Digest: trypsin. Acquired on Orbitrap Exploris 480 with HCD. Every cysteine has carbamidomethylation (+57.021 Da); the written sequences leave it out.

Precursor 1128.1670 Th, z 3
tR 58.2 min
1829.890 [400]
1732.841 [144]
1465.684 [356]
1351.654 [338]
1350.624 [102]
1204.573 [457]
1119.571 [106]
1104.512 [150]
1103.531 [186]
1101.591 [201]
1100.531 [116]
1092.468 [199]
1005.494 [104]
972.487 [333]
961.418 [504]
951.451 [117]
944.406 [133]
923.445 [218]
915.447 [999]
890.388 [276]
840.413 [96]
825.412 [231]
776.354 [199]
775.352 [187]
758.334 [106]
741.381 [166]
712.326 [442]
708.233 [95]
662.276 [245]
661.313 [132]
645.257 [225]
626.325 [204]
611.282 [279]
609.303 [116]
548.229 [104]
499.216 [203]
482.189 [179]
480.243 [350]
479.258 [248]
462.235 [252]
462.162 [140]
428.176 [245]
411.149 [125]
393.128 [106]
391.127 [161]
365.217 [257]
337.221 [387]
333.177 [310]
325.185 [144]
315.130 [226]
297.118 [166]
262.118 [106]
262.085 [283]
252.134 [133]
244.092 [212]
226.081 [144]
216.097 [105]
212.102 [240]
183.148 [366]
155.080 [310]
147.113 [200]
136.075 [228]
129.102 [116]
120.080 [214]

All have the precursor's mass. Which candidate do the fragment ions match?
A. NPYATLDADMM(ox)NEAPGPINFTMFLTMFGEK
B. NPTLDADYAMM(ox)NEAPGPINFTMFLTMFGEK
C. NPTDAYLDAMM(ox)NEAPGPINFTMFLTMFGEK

Option C. b and y ion matches: 18 for A, 18 for B and 22 for C.

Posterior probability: 0.95
Other candidates: NPTDAYLDAM(ox)MNEAPGPINFTMFLTMFGEK, 0.05
Peak annotations, taking the likeliest candidate: 120.080 imm(F) | 129.102 y1-18 | 136.075 imm(Y) | 147.113 y1 | 155.080 internal-PG | 212.102 b2 | 216.097 internal-NE-28 | 226.081 internal-NE-18 | 244.092 internal-NE | 252.134 internal-PGP | 262.085 internal-M(ox)N | 262.118 internal-NF | 297.118 internal-NEA-18 | 315.130 internal-NEA | 325.185 internal-PIN | 333.177 y3 | 365.217 internal-PGPI | 391.127 internal-M(ox)NE | 393.128 internal-MM(ox)N | 411.149 b4-17 | 428.176 b4 | 462.162 internal-M(ox)NEA | 462.235 y4-18 | 479.258 internal-PGPIN | 480.243 y4 | 482.189 b5-17 | 499.216 b5 | 611.282 y5 | 626.325 internal-PGPINF | 645.257 b6-17 | 661.313 internal-PTDAYL | 662.276 b6 | 712.326 y6 | 758.334 b7-17 | 775.352 b7 | 825.412 y7 | 890.388 b8 | 915.447 y16^2 | 944.406 b9-17 | 961.418 b9 | 972.487 y8 | 1092.468 b10 | 1103.531 y9 | 1204.573 y10 | 1351.654 y11 | 1465.684 y12 | 1732.841 y15 | 1829.890 y16